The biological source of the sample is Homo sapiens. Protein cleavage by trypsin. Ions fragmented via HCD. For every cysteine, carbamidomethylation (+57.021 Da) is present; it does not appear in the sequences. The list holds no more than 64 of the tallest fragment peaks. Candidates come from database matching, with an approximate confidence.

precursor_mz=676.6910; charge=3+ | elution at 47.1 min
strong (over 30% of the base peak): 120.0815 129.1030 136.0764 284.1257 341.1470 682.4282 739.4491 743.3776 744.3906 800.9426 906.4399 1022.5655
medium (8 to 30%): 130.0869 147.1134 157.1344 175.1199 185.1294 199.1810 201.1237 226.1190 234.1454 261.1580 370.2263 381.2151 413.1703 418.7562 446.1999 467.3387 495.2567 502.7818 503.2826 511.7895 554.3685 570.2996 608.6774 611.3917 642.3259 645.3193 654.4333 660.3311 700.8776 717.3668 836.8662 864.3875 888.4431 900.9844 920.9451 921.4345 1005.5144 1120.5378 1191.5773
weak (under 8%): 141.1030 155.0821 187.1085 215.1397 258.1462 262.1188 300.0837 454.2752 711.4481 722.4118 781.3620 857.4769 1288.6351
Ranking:
1) [Acetyl]-KALLSGAGPADVYTFNFSK, probability 85%
2) something unlisted, probability 15%
Chemical formula: C94H142N22O28
Theoretical neutral mass: 2027.0364 Da
Mass error: +7.3 ppm
Intensity explained: 40%
Source protein: DNA repair protein XRCC4 (XRCC4, Q13426)
Location: 72-90
Protein's organism: Homo sapiens
Precursor neutral mass: 2027.051 Da
Stretches of unproven order: K1-G8
Assigned peaks: 120.0815 F immonium, 129.1030 y1-H2O, 130.0869 y1-NH3, 136.0764 Y immonium, 147.1134 y1, 226.1190 internal AGP, 234.1454 y2, 258.1462 internal LSG, 284.1257 internal PAD, 341.1470 internal GPAD, 381.2151 y3, 495.2567 y4, 642.3259 y5, 722.4118 b8-H2O, 743.3776 y6, 906.4399 y7, 1005.5144 y8, 1120.5378 y9, 1191.5773 y10, 1288.6351 y11